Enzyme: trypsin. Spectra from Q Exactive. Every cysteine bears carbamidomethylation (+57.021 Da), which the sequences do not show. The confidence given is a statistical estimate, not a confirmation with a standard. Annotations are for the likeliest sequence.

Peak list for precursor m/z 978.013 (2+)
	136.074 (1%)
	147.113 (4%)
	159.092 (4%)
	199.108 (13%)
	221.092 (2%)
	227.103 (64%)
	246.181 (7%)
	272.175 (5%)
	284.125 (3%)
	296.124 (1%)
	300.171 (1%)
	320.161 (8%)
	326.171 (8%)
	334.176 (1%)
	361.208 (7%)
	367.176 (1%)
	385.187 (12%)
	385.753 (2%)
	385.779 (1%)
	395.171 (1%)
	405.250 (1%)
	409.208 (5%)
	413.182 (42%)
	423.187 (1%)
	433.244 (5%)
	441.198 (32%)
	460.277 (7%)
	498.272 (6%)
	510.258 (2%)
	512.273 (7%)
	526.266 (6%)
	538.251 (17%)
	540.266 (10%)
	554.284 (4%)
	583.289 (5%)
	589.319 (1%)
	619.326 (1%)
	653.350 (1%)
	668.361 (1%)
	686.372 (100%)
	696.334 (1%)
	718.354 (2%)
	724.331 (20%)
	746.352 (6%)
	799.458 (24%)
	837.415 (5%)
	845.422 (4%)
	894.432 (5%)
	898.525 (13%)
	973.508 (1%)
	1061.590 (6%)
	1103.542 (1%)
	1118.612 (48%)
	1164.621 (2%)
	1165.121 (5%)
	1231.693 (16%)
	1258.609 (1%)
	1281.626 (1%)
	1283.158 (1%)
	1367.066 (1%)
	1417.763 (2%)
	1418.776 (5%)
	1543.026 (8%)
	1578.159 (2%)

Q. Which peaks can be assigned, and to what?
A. 147.113: y1 +K, 246.181: y2 +V, 361.208: y3 +D, 460.277: y4 +V, 589.319: y5 +E, 686.372: y6 +P, 799.458: y7 +I, 898.525: y8 +V, 1061.590: y9 +Y, 1118.612: y10 +G, 1231.693: y11 +I, 1417.763: y12 +W, 409.208: b4, 538.251: b5 +E, 724.331: b6 +W, 837.415: b7 +I, 894.432: b8 +G, 668.361: y6-H2O, 510.258: a5, 696.334: a6, 199.108: int PE-CO, 221.092: int GY, 227.103: int PE, 272.175: int WI-CO, 300.171: int WI, 320.161: int GYV, 326.171: int VPE, 334.176: int IGY, 395.171: int PEW-H2O, 413.182: int PEW, 433.244: int IGYV, 441.198: int PEVD, 526.266: int PEWI, 540.266: int PEVDV, 583.289: int PEWIG, 746.352: int PEWIGY, 136.074: Imm-Y, 159.092: Imm-W

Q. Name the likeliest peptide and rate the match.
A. [Gln->pyro-Glu]-QTVPEWIGYVIPEVDVK, very strong, 98%

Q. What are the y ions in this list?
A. y1, y2, y3, y4, y5, y6, y7, y8, y9, y10, y11 and y12.

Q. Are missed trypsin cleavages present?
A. No.

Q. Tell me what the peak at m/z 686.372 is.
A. m/z 686.372: y6, the last 6 residues (PEVDVK), charge 1+.

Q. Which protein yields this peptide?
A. AMP-binding enzyme (FUT82_16200, A0A0B7GZZ9, Treponema phagedenis), residues 350 to 366.